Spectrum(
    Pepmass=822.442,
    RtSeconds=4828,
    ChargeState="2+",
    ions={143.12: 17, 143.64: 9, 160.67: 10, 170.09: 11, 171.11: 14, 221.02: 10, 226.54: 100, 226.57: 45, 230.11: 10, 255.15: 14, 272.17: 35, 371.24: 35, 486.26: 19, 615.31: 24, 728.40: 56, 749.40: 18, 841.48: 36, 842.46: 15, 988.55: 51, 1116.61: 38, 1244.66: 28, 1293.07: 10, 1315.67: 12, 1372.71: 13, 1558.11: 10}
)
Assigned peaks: 143.12 [a2]; 171.11 [b2]; 230.11 [TGA internal]; 255.15 [y2-17]; 272.17 [y2]; 371.24 [y3]; 486.26 [y4]; 615.31 [y5]; 728.40 [y6]; 841.48 [y7]; 988.55 [y8]; 1116.61 [y9]; 1244.66 [y10]; 1372.71 [b13]
Best candidate: GLTGAQQFILEDVPR
Estimated confidence: 99%
Calculated mass: 1642.8679 Da; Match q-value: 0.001; Source protein: DUF3798 domain-containing protein (Ferpe_1690, H9UE05); Location: 198-212; Species: Fervidobacterium pennivorans; Observed mass: 1642.869 Da; Termini: one end was not made by the enzyme; Residues the ladder does not order: G1-L2, T3-A5, P14-R15

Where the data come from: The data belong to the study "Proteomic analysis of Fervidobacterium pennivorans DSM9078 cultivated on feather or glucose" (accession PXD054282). Species of origin: Fervidobacterium pennivorans DSM 9078. Sample details: strain: DSM 9078; genome: CP003260. The protease used was trypsin. The spectra were recorded on Orbitrap Exploris 480.